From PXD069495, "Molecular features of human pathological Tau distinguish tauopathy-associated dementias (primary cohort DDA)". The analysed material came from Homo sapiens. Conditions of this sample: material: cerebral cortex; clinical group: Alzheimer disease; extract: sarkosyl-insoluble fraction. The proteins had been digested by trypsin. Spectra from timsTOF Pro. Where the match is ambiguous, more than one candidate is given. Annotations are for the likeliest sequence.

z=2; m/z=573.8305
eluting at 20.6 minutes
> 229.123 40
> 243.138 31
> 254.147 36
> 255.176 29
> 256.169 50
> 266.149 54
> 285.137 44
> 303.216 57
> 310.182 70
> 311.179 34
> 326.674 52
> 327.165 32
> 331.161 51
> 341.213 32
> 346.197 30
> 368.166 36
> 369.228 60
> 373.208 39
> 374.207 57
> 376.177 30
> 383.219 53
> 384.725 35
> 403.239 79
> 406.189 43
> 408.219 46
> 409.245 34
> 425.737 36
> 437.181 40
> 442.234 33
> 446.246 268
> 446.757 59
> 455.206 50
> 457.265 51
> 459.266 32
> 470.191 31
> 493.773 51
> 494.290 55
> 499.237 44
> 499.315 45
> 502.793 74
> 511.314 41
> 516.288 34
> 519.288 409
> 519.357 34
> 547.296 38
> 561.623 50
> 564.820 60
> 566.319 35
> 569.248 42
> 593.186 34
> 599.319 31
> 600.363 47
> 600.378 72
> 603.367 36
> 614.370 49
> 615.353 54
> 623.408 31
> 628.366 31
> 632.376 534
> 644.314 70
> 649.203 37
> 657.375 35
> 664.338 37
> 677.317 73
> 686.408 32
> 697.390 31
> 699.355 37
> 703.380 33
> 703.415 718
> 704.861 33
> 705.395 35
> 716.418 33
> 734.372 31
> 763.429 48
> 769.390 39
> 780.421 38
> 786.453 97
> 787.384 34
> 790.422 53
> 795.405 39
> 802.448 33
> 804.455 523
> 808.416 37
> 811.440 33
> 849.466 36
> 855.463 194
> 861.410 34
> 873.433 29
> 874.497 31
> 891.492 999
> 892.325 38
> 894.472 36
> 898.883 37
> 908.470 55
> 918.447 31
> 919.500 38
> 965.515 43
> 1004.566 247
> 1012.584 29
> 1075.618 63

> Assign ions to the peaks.
b3 (256.169), y2 (303.216), internal-ALST (373.208), y8²⁺ (446.246), y9²⁺ (502.793), y4 (519.288), precursor-H2O²⁺ (564.820), a7 (600.378), y5-H2O (614.370), y5-NH3 (615.353), b7 (628.366), y5 (632.376), b8-H2O (697.390), y6 (703.415), y7-H2O (786.453), y7 (804.455), y8 (891.492), y9 (1004.566), y10 (1075.618)

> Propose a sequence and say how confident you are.
AALSTALSEKR (confidence 0.99)

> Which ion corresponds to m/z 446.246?
m/z 446.246 is y8²⁺: the last 8 residues (STALSEKR), charge 2+.

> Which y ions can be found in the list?
y2, y4, y5, y6, y7, y8, y9 and y10.

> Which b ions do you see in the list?
b3 and b7.